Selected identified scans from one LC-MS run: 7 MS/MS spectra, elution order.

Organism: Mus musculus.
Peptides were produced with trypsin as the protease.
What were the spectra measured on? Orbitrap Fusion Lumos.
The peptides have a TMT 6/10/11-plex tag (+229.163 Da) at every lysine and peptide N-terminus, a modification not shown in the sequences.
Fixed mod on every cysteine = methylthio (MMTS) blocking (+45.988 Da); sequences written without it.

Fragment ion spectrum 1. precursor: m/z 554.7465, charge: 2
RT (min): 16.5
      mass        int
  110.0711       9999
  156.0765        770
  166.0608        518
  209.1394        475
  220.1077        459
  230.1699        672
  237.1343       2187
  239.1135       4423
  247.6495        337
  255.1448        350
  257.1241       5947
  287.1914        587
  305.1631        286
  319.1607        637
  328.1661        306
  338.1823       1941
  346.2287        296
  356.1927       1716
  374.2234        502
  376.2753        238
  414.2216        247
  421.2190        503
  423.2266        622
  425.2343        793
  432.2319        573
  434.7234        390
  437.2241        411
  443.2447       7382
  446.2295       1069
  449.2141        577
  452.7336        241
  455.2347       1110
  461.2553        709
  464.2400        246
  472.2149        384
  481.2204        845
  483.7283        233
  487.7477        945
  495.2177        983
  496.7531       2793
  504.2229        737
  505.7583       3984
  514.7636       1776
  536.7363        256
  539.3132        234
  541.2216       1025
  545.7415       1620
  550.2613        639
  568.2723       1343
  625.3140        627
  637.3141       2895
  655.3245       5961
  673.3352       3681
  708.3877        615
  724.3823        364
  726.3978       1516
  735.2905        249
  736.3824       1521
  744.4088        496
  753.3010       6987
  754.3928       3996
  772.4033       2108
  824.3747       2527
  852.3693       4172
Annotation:
257.1241,y2 +HT
356.1927,y3 +V
568.2723,y5 +PD
287.1914,b1 +G
374.2234,b2 +S
541.2216,b3 +S(+79.97)
753.3010,b5 +PD
852.3693,b6 +V
495.2177,b7(2+) +H
239.1135,y2-H2O
338.1823,y3-H2O
550.2613,y5-H2O
443.2447,b3-H3PO4
655.3245,b5-H3PO4
735.2905,b5-H2O
754.3928,b6-H3PO4
446.2295,b7-H3PO4(2+)
346.2287,a2
824.3747,a6
505.7583,parent-H3PO4(2+)
545.7415,parent-H2O(2+)
209.1394,internal-VH-CO
237.1343,internal-VH
449.2141,internal-PDVH
110.0711,imm. H
230.1699,whole tag
Leading candidate: GSS(+79.97)PDVHT (prob. 99%)
Molecular formula: C40[13C]4H71N11[15N]O19P | Monoisotopic mass: 1107.4801 Da | Protein: Caveolae-associated protein 1 (Cavin1, O54724) | Position in protein: 366-373

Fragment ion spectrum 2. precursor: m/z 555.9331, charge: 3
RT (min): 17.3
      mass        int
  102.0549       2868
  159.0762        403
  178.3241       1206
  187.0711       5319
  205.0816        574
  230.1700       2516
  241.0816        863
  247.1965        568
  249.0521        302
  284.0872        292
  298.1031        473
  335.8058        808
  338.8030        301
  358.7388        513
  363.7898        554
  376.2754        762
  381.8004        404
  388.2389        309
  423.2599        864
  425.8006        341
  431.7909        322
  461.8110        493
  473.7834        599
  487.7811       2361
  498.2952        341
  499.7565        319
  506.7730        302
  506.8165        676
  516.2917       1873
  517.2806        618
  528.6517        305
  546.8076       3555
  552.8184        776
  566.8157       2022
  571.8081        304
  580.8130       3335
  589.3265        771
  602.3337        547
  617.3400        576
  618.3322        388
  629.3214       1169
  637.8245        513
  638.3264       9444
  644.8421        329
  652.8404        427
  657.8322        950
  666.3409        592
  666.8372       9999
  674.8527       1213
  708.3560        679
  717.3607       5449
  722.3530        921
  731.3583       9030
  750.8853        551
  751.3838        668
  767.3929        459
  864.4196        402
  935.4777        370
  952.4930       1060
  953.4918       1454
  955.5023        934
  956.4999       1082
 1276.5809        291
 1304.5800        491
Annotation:
205.0816,y2 +EG
358.7388,b2(2+) +KE
423.2599,b3(2+) +E
487.7811,b4(2+) +E
516.2917,b5(2+) +G
580.8130,b6(2+) +E
638.3264,b7(2+) +D
666.8372,b8(2+) +G
731.3583,b9(2+) +E
187.0711,y2-H2O
571.8081,b6-H2O(2+)
629.3214,b7-H2O(2+)
657.8322,b8-H2O(2+)
722.3530,b9-H2O(2+)
102.0549,imm. E
230.1700,whole tag
Leading candidate: KEEEGEDGEEG (prob. 99%)
Molecular formula: C62[13C]8H110N14[15N]2O30 | Monoisotopic mass: 1664.7783 Da | Protein: SH3 domain-binding glutamic acid-rich protein (Sh3bgr, Q9WUZ7) | Position in protein: 159-169

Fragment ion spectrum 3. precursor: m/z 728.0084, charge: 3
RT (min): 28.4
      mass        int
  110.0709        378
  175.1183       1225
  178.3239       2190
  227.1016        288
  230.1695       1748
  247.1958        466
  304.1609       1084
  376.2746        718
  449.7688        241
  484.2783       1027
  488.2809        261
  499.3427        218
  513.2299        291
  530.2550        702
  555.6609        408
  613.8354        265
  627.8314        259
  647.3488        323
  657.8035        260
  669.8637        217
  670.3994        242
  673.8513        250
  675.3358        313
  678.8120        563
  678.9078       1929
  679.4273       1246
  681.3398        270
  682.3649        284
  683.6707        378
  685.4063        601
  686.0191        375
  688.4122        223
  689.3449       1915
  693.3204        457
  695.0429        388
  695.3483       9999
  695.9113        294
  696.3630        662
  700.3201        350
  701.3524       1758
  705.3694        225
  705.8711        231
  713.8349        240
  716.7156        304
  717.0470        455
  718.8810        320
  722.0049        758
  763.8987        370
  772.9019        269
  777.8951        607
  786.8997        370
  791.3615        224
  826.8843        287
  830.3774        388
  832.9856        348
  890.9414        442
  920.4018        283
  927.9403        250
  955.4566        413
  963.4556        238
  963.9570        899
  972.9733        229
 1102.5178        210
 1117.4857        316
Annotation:
175.1183,y1 +R
304.1609,y2 +E
530.2550,y4 +PE
693.3204,y5 +Y
830.3774,y6 +H
1117.4857,y9 +GTQ(+0.98)
499.3427,b3 +GVI
685.4063,b5 +AD
449.7688,b7(2+) +RG
826.8843,b13(2+)
513.2299,y4-NH3
700.3201,y12-H3PO4(2+)
484.2783,b8-H3PO4(2+)
627.8314,b11-H3PO4(2+)
696.3630,b12-H3PO4(2+)
777.8951,b13-H3PO4(2+)
890.9414,b15-H3PO4(2+)
955.4566,b16-H3PO4(2+)
695.3483,parent-H3PO4(3+)
722.0049,parent-H2O(3+)
227.1016,internal-PE
110.0709,imm. H
230.1695,whole tag
Leading candidate: GVIADRGS(+79.97)GTQ(+0.98)HYPEER (prob. 90%)
Molecular formula: C86[13C]4H142N26[15N]O34P | Monoisotopic mass: 2181.0055 Da | Protein: SAFB-like transcription modulator (Sltm, Q8CH25) | Position in protein: 932-948

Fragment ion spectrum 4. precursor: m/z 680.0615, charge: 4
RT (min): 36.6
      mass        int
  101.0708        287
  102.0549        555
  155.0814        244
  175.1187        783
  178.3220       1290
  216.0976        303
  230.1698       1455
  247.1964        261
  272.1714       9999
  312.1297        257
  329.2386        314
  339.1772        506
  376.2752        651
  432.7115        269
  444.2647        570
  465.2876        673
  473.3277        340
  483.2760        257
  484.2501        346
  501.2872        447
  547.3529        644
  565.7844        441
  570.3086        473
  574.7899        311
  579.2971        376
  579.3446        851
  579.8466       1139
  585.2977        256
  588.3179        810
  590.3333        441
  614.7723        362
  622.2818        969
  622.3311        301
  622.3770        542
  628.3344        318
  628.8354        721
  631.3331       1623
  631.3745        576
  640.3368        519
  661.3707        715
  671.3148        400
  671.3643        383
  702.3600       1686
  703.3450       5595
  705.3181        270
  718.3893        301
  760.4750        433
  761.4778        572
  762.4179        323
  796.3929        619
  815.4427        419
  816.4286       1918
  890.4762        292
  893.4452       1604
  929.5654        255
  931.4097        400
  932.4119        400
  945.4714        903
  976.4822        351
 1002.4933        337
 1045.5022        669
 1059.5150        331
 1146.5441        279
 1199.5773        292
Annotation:
175.1187,y1 +R
272.1714,y2 +P
484.2501,y4 +PD
585.2977,y5 +T
796.3929,y7 +PN
893.4452,y8 +P
329.2386,b1 +V
444.2647,b2 +D
501.2872,b3 +G
588.3179,b4 +S
703.3450,b5 +N(+0.98)
816.4286,b6 +L
945.4714,b7 +E
1002.4933,b8 +G
1059.5150,b9 +G
976.4822,y9-H2O
483.2760,b3-H2O
570.3086,b4-H2O
155.0814,internal-GP
216.0976,internal-NT
622.2818,internal-PPNTPD
101.0708,imm. Q
102.0549,imm. E
230.1698,whole tag
Leading candidate: VDGSN(+0.98)LEGGS(+79.97)QQGPSTPPNTPDPR (prob. 90%)
Molecular formula: C106[13C]4H175N31[15N]O46P | Monoisotopic mass: 2716.2180 Da | Protein: Myozenin-2 (Myoz2, Q9JJW5) | Position in protein: 92-115

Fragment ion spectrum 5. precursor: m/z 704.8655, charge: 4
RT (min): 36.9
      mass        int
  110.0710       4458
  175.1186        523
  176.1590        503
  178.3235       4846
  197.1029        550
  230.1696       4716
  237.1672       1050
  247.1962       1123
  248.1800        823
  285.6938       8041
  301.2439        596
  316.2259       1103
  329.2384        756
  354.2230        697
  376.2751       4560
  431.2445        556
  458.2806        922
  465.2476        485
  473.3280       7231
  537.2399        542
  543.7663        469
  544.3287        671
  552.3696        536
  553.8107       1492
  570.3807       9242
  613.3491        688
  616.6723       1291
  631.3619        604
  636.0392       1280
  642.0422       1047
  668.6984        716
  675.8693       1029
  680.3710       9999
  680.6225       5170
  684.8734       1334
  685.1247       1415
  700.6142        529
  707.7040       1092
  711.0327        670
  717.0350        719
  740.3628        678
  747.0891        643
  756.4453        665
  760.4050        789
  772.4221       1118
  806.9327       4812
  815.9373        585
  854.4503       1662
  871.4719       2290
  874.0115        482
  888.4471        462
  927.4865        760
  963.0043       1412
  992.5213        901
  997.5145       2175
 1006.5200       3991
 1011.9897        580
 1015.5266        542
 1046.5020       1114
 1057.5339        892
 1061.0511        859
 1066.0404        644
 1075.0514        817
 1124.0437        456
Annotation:
376.2751,y1 +K
473.3280,y2 +P
237.1672,y2(2+)
570.3807,y3 +P
285.6938,y3(2+)
354.2230,y4(2+) +H
553.8107,y9(2+)
815.9373,y11(2+) +KS(+79.97)
329.2384,b1 +V
458.2806,b2 +E
756.4453,b5 +LGQ
871.4719,b6 +N(+0.98)
1057.5339,b8 +GE
772.4221,b10(2+) +EK
1011.9897,b15(2+)
1124.0437,b17(2+) +SH
552.3696,y3-H2O
854.4503,b6-NH3
806.9327,b11-H3PO4(2+)
927.4865,b14-H3PO4(2+)
963.0043,b15-H3PO4(2+)
1006.5200,b16-H3PO4(2+)
1046.5020,b16-H2O(2+)
1075.0514,b17-H3PO4(2+)
301.2439,a1
680.3710,parent-H3PO4(4+)
700.6142,parent-NH3(4+)
537.2399,internal-PSGASH
110.0710,imm. H
230.1696,whole tag
680.6225,parent-H3PO4(4+) isotope
Leading candidate: VELGQN(+0.98)GEEKS(+79.97)PSGASHPPK (prob. 85%); else anything else (prob. 15%)
Molecular formula: C110[13C]12H198N28[15N]3O42P | Monoisotopic mass: 2815.4362 Da | Protein: CapZ-interacting protein (Rcsd1, Q3UZA1) | Position in protein: 58-77

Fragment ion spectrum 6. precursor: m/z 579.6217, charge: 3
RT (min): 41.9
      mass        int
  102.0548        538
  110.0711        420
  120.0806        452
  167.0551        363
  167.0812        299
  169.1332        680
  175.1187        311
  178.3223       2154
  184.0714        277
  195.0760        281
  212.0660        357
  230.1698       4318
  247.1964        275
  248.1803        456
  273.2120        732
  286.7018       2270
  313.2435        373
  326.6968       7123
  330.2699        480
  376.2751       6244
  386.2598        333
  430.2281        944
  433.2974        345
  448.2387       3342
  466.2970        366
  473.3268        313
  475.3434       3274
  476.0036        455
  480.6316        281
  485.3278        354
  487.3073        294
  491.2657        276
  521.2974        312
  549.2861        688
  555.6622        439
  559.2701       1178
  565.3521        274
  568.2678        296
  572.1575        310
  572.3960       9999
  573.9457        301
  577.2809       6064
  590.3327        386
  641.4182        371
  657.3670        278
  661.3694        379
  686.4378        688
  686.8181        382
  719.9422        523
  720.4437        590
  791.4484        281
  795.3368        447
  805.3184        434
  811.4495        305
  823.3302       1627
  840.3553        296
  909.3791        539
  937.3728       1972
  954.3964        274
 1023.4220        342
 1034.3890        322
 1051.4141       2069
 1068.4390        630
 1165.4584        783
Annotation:
376.2751,y1 +K
475.3434,y2 +V
572.3960,y3 +P
286.7018,y3(2+)
686.4378,y4 +N
448.2387,b1 +W(+31.99)
577.2809,b2 +E
823.3302,b4 +PC
937.3728,b5 +N
1051.4141,b6 +N
1165.4584,b7 +N
559.2701,b2-H2O
805.3184,b4-H2O
1034.3890,b6-NH3
549.2861,a2
795.3368,a4
909.3791,a5
1023.4220,a6
573.9457,parent-NH3(3+)
102.0548,imm. E
230.1698,whole tag
Leading candidate: W(+31.99)EPCNNNPVK (prob. 90%)
Molecular formula: C69[13C]8H119N17[15N]2O22S2 | Monoisotopic mass: 1735.8428 Da | Protein: Myomesin-1 (Myom1, Q62234) | Position in protein: 763-772

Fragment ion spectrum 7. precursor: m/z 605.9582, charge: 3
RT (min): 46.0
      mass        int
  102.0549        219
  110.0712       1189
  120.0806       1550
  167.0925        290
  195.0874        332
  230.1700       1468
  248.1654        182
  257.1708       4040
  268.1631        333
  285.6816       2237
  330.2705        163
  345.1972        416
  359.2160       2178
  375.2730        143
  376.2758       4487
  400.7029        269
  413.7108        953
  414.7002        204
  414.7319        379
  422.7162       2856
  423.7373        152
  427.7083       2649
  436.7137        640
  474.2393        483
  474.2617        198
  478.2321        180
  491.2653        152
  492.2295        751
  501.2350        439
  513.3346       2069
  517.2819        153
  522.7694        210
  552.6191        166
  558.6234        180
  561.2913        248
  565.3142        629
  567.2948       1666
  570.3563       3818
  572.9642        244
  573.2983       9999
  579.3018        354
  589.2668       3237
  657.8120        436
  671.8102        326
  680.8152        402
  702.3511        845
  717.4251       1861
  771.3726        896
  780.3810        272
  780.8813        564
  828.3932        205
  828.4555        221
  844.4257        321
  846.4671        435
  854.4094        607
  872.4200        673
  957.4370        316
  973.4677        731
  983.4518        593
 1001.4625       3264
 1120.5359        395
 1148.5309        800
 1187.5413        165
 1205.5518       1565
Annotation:
376.2758,y1 +K
513.3346,y2 +H
257.1708,y2(2+)
570.3563,y3 +G
285.6816,y3(2+)
717.4251,y4 +F
359.2160,y4(2+)
846.4671,y5 +E
423.7373,y5(2+)
474.2617,y6(2+) +T
671.8102,y9(2+) +DIS(+79.97)
345.1972,b1 +D
474.2393,b2 +E
589.2668,b3 +D
702.3511,b4 +I
828.4555,y5-H2O
414.7319,y5-H2O(2+)
565.3142,y8-H3PO4(2+)
771.3726,b5-H3PO4
872.4200,b6-H3PO4
1001.4625,b7-H3PO4
1148.5309,b8-H3PO4
1205.5518,b9-H3PO4
573.2983,parent-H3PO4(3+)
167.0925,internal-GH-CO
195.0874,internal-GH
102.0549,imm. E
110.0712,imm. H
120.0806,imm. F
230.1700,whole tag
Leading candidate: DEDIS(+79.97)TEFGHK (prob. 95%)
Molecular formula: C70[13C]8H121N16[15N]2O29P | Monoisotopic mass: 1814.8494 Da | Protein: Histidine-rich calcium-binding protein (Hrc, Q9WVE4) | Position in protein: 470-480